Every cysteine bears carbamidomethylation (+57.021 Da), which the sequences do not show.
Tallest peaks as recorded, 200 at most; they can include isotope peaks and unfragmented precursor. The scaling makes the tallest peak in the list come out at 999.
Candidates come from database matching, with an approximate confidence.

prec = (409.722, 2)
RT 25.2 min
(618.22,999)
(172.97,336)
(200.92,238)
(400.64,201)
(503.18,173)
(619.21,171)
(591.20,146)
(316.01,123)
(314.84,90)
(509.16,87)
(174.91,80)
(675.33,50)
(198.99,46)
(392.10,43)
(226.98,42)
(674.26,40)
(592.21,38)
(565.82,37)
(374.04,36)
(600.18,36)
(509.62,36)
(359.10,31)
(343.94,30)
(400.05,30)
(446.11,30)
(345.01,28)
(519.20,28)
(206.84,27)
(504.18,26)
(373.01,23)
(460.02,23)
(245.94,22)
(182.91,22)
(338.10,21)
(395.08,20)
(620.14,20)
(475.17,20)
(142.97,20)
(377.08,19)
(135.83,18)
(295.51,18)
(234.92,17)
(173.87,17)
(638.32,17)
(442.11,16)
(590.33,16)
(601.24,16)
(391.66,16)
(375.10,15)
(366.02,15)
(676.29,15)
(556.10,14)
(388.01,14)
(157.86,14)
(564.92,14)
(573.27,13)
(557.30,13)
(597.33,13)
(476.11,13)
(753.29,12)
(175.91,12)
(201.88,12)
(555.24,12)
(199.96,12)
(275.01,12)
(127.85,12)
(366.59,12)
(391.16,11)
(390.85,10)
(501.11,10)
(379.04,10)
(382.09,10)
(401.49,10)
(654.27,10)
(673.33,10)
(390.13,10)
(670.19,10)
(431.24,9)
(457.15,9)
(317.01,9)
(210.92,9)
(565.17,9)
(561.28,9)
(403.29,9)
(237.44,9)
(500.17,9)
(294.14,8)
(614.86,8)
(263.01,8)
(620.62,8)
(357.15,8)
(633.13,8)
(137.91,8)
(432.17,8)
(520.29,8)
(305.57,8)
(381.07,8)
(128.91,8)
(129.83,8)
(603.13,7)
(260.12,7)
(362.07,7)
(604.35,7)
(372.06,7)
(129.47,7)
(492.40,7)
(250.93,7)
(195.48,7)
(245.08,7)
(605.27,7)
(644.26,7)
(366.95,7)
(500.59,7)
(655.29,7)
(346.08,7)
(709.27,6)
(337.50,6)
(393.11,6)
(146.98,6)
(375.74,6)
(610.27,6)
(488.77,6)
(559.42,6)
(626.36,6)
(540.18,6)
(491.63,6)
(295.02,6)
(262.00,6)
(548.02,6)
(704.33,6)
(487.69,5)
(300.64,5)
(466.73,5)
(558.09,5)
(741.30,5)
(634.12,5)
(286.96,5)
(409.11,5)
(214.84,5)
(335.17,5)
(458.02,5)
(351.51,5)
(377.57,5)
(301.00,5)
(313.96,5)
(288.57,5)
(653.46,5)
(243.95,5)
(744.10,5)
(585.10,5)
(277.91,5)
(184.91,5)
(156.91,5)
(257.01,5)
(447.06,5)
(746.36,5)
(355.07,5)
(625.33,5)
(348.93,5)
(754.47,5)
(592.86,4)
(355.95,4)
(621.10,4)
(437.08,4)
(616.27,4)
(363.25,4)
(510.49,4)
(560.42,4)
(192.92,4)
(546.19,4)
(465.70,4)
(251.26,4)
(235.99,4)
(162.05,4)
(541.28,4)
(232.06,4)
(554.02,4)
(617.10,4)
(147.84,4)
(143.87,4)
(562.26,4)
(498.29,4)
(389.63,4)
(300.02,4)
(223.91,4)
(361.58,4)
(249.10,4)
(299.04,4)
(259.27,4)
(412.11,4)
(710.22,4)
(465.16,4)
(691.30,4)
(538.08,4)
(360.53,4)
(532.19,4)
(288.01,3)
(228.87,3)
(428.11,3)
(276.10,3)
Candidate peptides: {"SLDGSLAR": "confident, 99%"}
Elemental formula: C33H59N11O13; Monoisotopic mass: 817.4294 Da; Matched intensity: 55%; Bonds covered: 6 of 7; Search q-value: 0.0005; Observed mass: 817.429 Da; Stretches of unproven order: S1-L2
Peak labels:
a2: 172.97
y1: 174.91
b2-H2O: 182.91
b2: 200.92
y2: 245.94
b3: 316.01
y3: 359.10
b4: 373.01
p-H2O^2: 400.64
y4: 446.11
y4 iso1: 447.06
b5: 460.02
y5: 503.18
y5 iso1: 504.18
y6-H2O: 600.18
y6-H2O iso1: 601.24
y6: 618.22
y6 iso1: 619.21

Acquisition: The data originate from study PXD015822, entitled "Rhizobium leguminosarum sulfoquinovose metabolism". The sample material stems from Rhizobium cf. leguminosarum. The sample: material: whole cell lysate; treatment: sulfoquinovose. Digestion protease: trypsin. Note that the data were acquired on LTQ Orbitrap Elite with CID fragmentation. MS2 resolution: low (0.5 m/z tolerance).